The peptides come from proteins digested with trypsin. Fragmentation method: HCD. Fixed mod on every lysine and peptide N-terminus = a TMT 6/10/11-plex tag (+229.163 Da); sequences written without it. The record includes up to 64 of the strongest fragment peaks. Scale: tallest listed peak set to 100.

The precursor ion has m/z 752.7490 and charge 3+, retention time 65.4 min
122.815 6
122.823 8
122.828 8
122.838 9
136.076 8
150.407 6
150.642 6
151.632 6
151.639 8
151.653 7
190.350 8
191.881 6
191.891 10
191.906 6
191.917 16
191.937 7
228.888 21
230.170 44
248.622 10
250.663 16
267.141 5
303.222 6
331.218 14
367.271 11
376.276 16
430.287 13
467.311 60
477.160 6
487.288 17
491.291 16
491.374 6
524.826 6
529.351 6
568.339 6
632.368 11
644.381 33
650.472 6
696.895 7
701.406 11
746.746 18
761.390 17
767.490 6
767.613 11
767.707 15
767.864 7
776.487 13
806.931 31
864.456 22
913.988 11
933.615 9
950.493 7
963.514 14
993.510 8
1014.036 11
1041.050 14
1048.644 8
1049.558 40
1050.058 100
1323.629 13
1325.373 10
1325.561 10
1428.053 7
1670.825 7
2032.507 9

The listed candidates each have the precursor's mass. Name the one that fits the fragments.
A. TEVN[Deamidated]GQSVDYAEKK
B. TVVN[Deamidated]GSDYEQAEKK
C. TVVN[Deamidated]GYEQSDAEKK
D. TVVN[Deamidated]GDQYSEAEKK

(C)

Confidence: confident, 99%
Fragment matches: 467.311 = y4^2+, 230.170 = tag ion, 644.381 = b4, 806.931 = y10^2+, 864.456 = b6, 746.746 = parent-H2O^3+, 376.276 = y1, 331.218 = b1, 963.514 = y13^2+, 430.287 = b2, 1323.629 = b10, 701.406 = b5, 632.368 = y7^2+, 913.988 = y12^2+, 367.271 = y2^2+, 933.615 = y4, 993.510 = b7, 136.076 = Imm-Y, 1048.644 = y5, 696.895 = y8^2+, 524.826 = y5^2+, 568.339 = y6^2+, 529.351 = b3, 303.222 = a1